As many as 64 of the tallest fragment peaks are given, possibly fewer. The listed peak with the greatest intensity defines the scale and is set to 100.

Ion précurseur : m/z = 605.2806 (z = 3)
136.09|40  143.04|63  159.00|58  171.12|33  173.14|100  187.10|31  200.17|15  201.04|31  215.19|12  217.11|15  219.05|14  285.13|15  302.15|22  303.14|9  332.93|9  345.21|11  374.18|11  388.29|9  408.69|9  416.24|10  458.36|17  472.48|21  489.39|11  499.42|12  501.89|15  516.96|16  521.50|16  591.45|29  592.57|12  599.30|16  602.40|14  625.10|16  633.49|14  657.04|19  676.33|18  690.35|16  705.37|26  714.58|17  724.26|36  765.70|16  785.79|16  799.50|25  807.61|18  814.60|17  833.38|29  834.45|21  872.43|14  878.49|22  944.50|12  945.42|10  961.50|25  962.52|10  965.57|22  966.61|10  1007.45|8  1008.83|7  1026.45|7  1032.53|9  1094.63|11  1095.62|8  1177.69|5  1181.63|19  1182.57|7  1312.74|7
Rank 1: SLWDMSESCVEMLKR
Confidence: very high, 99%
Competing matches: none
Molecular formula: C76H124N20O25S3
Matched intensity: 37%
Bond coverage: 10 of 14
Measured neutral mass: 1812.820 Da
Residues the ladder does not order: S1-L2, E11-M12, L13-R15
Annotated peaks:
416.24 y3+
676.33 y5+
388.29 y6++
878.49 y7+
965.57 y8+
1094.63 y9+
1181.63 y10+
591.45 y10++
1312.74 y11+
657.04 y11++
714.58 y12++
807.61 y13++
201.04 b2+
633.49 b5+
285.13 y2-H2O+
173.14 a2+
159.00 W immonium
966.61 y8+ 13C
1095.62 y9+ 13C
1182.57 y10+ 13C

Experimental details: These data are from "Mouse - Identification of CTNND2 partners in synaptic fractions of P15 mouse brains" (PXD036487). This one is from Mus musculus. Sample details: strain: Swiss; material: brain synaptic membrane fraction; time: postnatal day 15. The peptides result from digestion with trypsin. The peptide ions were fragmented by HCD; the mass spectrometer was Orbitrap Fusion. The fragment scans are low resolution (about ±0.5 m/z).